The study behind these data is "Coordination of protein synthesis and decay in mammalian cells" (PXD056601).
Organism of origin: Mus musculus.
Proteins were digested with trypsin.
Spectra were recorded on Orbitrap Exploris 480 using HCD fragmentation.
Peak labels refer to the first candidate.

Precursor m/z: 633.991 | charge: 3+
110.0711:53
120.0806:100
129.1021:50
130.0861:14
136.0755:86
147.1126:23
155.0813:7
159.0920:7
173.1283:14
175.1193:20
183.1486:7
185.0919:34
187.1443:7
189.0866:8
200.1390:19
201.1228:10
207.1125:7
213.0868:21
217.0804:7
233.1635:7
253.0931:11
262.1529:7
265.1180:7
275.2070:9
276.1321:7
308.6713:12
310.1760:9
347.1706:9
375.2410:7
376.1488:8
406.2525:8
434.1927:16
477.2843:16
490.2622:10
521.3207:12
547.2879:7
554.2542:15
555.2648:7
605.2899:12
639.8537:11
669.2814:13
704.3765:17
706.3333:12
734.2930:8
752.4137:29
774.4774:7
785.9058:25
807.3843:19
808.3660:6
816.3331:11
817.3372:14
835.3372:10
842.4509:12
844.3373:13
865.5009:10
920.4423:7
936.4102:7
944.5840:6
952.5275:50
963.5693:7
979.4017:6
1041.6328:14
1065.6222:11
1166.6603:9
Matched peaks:
| m/z | ion |
|---|---|
| 147.1126 | y1 +K |
| 275.2070 | y2 +K |
| 406.2525 | y3 +M |
| 477.2843 | y4 +A |
| 752.4137 | y6 +FQ |
| 865.5009 | y7 +L |
| 952.5275 | y8 +S |
| 1065.6222 | y9 +I |
| 1166.6603 | y10 +T |
| 213.0868 | b2 +DP |
| 376.1488 | b3 +Y |
| 734.2930 | b6 +TEQ |
| 835.3372 | b7 +T |
| 129.1021 | y1-H2O |
| 130.0861 | y1-NH3 |
| 817.3372 | b7-H2O |
| 185.0919 | a2 |
| 173.1283 | internal IS-CO |
| 201.1228 | internal IS |
| 265.1180 | internal YT |
| 276.1321 | internal FQ |
| 347.1706 | internal FQA |
| 120.0806 | immonium F |
| 136.0755 | immonium Y |
Best hit: DPYTEQTISLFQAMKK, confident
Formula: C85H134N20O27S; Monoisotopic mass: 1898.9448 Da; Backbone bonds with an ion: 11 of 15; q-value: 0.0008; Protein: Plectin (Plec, Q9QXS1); Observed mass: 1898.951 Da; Order not fixed by the main ion series: D1-P2, T4-Q6, F11-Q12
Likely interfering peptide: KLFIGGLSFETTDDSLR/3 at m/z 633.66, with y1 175.1193, y4 490.2622, y5 605.2899, y6 706.3333, y7 807.3843, b9 963.5693